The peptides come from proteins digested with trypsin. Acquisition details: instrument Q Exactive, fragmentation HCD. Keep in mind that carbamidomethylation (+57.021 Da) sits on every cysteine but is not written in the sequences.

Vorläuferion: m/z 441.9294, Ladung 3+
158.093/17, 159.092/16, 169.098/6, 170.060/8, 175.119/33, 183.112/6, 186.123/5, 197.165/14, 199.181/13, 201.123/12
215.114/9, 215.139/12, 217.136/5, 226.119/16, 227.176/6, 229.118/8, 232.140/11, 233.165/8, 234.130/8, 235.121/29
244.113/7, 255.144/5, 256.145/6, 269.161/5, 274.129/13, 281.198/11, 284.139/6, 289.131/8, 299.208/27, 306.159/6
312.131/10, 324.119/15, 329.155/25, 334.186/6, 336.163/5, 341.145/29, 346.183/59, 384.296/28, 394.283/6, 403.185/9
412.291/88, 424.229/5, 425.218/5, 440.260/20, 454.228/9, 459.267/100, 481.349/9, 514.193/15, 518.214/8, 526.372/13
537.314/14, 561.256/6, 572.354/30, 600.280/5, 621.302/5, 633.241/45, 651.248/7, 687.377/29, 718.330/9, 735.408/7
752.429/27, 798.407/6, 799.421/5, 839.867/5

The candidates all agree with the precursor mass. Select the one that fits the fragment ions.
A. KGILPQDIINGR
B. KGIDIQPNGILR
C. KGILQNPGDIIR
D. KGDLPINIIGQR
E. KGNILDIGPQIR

Answer: A
Matched fragment ions of the b and y series: 10 for A, 5 for B, 4 for C, 3 for D and 2 for E.

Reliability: 99%
Identified fragments: 158.093 -> y1-NH3+, 169.098 -> b2-NH3+, 175.119 -> y1+, 186.123 -> b2+, 199.181 -> internal IL-CO, 201.123 -> internal DI-CO, 215.114 -> y2-NH3+, 226.119 -> internal PQ, 227.176 -> internal IL, 229.118 -> internal DI, 232.140 -> y2+, 281.198 -> b3-H2O+, 299.208 -> b3+, 329.155 -> y3-NH3+, 341.145 -> internal PQD, 346.183 -> y3+, 384.296 -> a4+, 394.283 -> b4-H2O+, 412.291 -> b4+, 454.228 -> internal LPQD, 459.267 -> y4+, 572.354 -> y5+, 687.377 -> y6+, 735.408 -> b7-NH3+, 752.429 -> b7+, 798.407 -> y7-NH3+